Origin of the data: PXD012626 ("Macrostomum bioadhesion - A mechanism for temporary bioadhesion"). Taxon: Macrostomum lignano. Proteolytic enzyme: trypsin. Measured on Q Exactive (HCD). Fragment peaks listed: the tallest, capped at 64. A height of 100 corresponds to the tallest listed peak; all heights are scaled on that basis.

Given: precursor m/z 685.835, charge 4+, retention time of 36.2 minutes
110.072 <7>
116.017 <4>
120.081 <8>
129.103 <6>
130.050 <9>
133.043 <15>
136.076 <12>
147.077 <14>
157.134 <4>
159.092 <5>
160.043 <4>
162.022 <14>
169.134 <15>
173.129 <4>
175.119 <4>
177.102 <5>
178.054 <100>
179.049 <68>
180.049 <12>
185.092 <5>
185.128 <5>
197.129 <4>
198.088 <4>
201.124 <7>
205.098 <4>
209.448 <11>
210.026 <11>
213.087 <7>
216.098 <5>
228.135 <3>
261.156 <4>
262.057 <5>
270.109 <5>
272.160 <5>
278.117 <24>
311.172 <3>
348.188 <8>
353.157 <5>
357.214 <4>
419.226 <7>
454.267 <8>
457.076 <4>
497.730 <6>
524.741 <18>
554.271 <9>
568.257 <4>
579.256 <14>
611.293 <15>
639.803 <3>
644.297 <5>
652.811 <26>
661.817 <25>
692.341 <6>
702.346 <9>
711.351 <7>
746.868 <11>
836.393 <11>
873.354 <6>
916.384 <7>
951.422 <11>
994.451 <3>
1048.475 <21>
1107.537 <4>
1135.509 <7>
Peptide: TNHIGHNGYLNTVAISPDGSLC[+57.0215]ASGGK [almost certain, 99%]
Cleavages seen: 17 of 26
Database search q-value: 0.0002
Residues the ladder does not order: T1-N2, I4-Y9, G19-S20, G25-K27
Assigned peaks: Imm-H (110.072) | y1-H2O (129.103) | Imm-C(cam) (133.043) | Imm-Y (136.076) | b2-H2O (198.088) | b2 (216.098) | y3 (261.156) | internal PDG (270.109) | internal TVA (272.160) | y4 (348.188) | b3 (353.157) | y5 (419.226) | b9(2+) (497.730) | y11(2+) (524.741) | b10(2+) (554.271) | y12(2+) (568.257) | y6 (579.256) | b11(2+) (611.293) | b12-H2O(2+) (652.811) | b12(2+) (661.817) | y7 (692.341) | b13-H2O(2+) (702.346) | b13(2+) (711.351) | b14(2+) (746.868) | y9 (836.393) | y10 (951.422) | b9 (994.451) | y11 (1048.475) | b10 (1107.537) | y12 (1135.509)